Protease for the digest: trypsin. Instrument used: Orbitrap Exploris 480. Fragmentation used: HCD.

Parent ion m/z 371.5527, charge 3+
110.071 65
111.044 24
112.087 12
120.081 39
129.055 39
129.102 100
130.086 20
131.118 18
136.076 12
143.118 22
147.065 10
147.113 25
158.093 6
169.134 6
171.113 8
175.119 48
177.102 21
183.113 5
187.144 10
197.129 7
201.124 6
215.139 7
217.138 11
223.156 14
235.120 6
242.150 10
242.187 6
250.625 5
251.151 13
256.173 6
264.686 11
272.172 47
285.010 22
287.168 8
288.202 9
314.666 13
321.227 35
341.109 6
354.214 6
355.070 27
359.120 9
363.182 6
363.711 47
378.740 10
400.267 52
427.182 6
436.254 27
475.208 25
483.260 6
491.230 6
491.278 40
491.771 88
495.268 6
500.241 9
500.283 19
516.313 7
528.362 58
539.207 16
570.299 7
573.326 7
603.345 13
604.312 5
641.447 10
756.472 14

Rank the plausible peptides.
LQDDIKKPR [secure, 99%]

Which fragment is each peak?
491.771 = y8-NH3++ | 528.362 = y4 | 400.267 = y3 | 175.119 = y1 | 272.172 = y2 | 491.278 = y8-H2O++ | 321.227 = y5++ | 436.254 = y7++ | 500.283 = y8++ | 756.472 = y6 | 112.087 = immonium R-NH3 | 264.686 = y4++ | 242.150 = b2 | 641.447 = y5 | 378.740 = y6++ | 359.120 = internal QDD | 256.173 = y4-NH3++ | 158.093 = y1-NH3

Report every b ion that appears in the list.
b2.